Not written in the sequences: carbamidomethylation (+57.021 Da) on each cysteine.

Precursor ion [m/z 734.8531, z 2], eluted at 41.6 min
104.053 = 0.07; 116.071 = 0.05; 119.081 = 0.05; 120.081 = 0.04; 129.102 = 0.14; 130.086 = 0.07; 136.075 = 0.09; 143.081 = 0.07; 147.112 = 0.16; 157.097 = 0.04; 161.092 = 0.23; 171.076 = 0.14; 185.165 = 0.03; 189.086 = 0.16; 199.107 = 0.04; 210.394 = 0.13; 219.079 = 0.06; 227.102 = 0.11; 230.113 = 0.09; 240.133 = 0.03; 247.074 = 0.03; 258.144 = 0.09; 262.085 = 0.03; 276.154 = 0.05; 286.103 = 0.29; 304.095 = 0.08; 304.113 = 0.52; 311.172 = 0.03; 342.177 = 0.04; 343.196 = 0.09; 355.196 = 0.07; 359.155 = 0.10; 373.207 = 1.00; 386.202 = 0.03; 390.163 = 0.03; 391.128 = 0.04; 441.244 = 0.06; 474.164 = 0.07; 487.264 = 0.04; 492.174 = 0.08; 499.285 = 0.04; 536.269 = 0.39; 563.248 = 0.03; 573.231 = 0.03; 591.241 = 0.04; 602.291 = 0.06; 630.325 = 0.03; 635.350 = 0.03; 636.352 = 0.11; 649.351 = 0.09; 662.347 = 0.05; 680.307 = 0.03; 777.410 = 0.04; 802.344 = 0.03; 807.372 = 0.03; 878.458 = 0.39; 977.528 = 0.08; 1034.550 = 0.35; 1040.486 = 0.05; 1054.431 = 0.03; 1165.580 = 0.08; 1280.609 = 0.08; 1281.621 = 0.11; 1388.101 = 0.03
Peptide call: TSDMGVTQIYPEK [firm, 99%]
Mods: none
Monoisotopic mass: 1467.6915 Da
Error: +0.1 ppm
Matched intensity: 82%
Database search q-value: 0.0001
Observed mass: 1467.692 Da
Marked peaks:
147.112 → y1
276.154 → y2
373.207 → y3
536.269 → y4
649.351 → y5
777.410 → y6
878.458 → y7
977.528 → y8
1034.550 → y9
1165.580 → y10
1280.609 → y11
189.086 → b2
304.113 → b3
492.174 → b5
591.241 → b6
129.102 → y1-H2O
130.086 → y1-NH3
258.144 → y2-H2O
355.196 → y3-H2O
171.076 → b2-H2O
286.103 → b3-H2O
474.164 → b5-H2O
573.231 → b6-H2O
802.344 → b8-H2O
161.092 → a2
563.248 → a6
157.097 → internal GV
199.107 → internal PE-CO
219.079 → internal DM-CO
227.102 → internal PE
230.113 → internal TQ
247.074 → internal DM
304.095 → internal DMG
343.196 → internal TQI
386.202 → internal GVTQ
390.163 → internal YPE
391.128 → internal SDMG
104.053 → imm M
136.075 → imm Y
1281.621 → y11+i

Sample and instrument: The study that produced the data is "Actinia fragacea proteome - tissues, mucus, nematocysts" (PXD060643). The sample under study is from Actinia fragacea. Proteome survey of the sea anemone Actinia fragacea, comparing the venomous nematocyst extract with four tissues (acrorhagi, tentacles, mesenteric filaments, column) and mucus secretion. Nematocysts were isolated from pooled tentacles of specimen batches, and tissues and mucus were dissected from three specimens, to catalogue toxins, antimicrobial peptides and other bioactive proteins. Sample conditions: material: nematocysts; extract: SDT buffer protein extract, trypsin digest. The proteins were cleaved with trypsin. Which instrument? Q Exactive HF.